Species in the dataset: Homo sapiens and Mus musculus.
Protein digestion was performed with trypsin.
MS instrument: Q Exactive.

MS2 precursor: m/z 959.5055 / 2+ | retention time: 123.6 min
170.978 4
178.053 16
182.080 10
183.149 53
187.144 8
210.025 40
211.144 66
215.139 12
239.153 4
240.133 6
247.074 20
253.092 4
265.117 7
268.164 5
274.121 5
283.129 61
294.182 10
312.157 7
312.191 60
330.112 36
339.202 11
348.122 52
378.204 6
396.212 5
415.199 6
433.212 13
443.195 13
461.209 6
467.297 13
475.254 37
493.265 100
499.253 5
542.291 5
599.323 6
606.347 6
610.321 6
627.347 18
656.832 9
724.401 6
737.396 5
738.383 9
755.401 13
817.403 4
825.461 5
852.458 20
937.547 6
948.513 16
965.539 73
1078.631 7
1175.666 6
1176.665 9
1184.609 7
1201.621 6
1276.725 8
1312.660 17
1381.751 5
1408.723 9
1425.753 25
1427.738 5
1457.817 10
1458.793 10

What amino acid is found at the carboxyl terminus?
Y, tyrosine.

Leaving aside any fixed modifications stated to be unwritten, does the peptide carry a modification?
None to report.

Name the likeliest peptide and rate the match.
MDTLPIQKQEQIPLTY [99%]

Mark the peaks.
182.08 = y1 | 183.15 = int. LP-CO | 187.14 = int. TL-CO | 211.14 = int. LP | 215.14 = int. TL | 247.07 = b2 | 265.12 = y2-H2O | 283.13 = y2 | 294.18 = int. TLP-H2O | 312.19 = int. TLP | 330.11 = b3-H2O | 339.20 = int. PIQ | 348.12 = b3 | 378.20 = y3-H2O | 396.21 = y3 | 433.21 = a4 | 443.20 = b4-H2O | 461.21 = b4 | 467.30 = int. PIQK | 475.25 = y4-H2O | 493.27 = y4 | 499.25 = int. QEQI | 606.35 = y5 | 656.83 = b11^2 | 724.40 = int. PIQKQE | 1184.61 = b10 | 1312.66 = b11 | 1408.72 = b12-NH3 | 1425.75 = b12 | 1457.82 = y12

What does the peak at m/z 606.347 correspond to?
Peak m/z 606.347 -> y5: the last 5 residues (IPLTY), charge 1+.